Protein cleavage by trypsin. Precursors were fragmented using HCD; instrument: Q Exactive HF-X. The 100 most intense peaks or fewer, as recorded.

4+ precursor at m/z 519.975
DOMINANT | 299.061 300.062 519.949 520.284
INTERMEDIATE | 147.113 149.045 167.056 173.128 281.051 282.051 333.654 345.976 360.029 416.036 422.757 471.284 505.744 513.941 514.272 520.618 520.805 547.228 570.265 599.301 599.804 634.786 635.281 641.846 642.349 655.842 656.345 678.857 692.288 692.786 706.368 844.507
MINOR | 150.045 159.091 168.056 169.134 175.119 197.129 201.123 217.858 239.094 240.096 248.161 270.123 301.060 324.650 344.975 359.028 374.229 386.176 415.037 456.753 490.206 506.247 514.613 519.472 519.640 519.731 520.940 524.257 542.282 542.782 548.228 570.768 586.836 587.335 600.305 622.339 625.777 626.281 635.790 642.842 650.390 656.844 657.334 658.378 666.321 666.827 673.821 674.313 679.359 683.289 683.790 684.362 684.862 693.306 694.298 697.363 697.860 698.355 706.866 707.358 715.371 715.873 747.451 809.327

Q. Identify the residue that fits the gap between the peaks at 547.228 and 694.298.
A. The interval measures 147.070 and matches phenylalanine (F), residue mass 147.068.

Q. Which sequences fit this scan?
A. MRSDGFDEESQRDYWR - confident

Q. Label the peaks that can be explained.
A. immonium W (159.09), y1 (175.12), b4 (490.21), y7++ (505.74), y3-H2O (506.25), y3 (524.26), b5 (547.23), b5 isotope (548.23), y8++ (570.27), y8++ isotope (570.77), y9-H2O++ (625.78), y9-H2O++ isotope (626.28), y9++ (634.79), y10-H2O++ (683.29), y10-H2O++ isotope (683.79), y10++ (692.29), y10++ isotope (692.79), b6 (694.30), b7 (809.33)